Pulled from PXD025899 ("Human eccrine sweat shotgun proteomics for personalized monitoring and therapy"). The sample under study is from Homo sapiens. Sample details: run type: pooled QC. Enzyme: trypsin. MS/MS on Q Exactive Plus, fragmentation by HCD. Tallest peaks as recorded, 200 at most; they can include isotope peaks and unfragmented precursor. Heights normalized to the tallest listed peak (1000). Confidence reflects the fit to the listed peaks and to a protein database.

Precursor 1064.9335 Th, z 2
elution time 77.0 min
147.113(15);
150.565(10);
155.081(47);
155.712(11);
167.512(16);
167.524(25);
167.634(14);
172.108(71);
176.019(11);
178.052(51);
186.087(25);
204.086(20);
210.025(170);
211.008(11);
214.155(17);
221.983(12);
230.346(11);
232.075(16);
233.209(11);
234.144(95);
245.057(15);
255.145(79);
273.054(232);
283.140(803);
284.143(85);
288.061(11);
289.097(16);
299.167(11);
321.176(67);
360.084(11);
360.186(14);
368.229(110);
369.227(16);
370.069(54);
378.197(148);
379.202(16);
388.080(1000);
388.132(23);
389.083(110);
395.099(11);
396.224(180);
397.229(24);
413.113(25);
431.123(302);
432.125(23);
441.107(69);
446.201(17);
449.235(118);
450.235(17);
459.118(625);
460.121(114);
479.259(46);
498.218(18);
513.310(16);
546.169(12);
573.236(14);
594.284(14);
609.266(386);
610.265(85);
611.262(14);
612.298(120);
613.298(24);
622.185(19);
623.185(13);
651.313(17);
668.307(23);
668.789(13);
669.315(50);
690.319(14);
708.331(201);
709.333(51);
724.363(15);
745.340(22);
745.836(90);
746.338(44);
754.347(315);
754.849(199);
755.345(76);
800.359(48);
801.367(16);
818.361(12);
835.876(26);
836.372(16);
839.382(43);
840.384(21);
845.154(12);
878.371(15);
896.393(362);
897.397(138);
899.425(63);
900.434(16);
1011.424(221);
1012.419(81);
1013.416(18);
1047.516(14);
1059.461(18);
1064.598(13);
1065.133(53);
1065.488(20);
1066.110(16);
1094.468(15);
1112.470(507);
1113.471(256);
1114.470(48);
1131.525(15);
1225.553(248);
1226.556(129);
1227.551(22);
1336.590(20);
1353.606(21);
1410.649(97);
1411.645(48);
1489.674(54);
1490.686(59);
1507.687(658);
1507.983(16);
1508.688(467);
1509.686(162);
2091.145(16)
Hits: {"C[Pyro-carbamidomethyl]EDAYPGQITDGMVC[Carbamidomethyl]AGSSK": "75%"}
Explained peaks: y1 +K = 147.11, y2 +S = 234.14, y3 +S = 321.18, y4 +G = 378.20, y5 +A = 449.24, y6 +C[Carbamidomethyl] = 609.27, y7 +V = 708.33, y8 +M = 839.38, y9 +G = 896.39, y10 +D = 1011.42, y11 +T = 1112.47, y12 +I = 1225.55, y13 +Q = 1353.61, y15 +PG = 1507.69, y15^2 = 754.35, y16^2 +Y = 835.88, b2 +C[Pyro-carbamidomethyl]E = 273.05, b3 +D = 388.08, b4 +A = 459.12, b5 +Y = 622.19, y4-H2O = 360.19, y7-H2O = 690.32, y11-H2O = 1094.47, y13-NH3 = 1336.59, y13-H2O^2 = 668.31, y15-H2O = 1489.67, y15-H2O^2 = 745.34, y15-NH3^2 = 745.84, b3-H2O = 370.07, b4-H2O = 441.11, a2 = 245.06, a3 = 360.08, a4 = 431.12, internal PG = 155.08, internal GQ = 186.09, internal C[Carbamidomethyl]A = 232.08, internal PGQ = 283.14, internal C[Carbamidomethyl]AG = 289.10, internal PGQI = 396.22, internal YPGQ = 446.20, internal PGQITD = 612.30, internal PGQ+i = 284.14, y4+i = 379.20, b3+i = 389.08, internal PGQI+i = 397.23, a4+i = 432.13, y5+i = 450.24, b4+i = 460.12, y6+i = 610.27, internal PGQITD+i = 613.30, b5+i = 623.19, y7+i = 709.33, y15-NH3^2+i = 746.34, y15^2+i = 754.85, y15^2+2i = 755.35, y16^2+i = 836.37, y8+i = 840.38, y9+i = 897.40, y10+i = 1012.42, y10+2i = 1013.42, y11+i = 1113.47, y11+2i = 1114.47, y12+i = 1226.56, y12+2i = 1227.55, y15-H2O+i = 1490.69, y15+i = 1508.69, y15+2i = 1509.69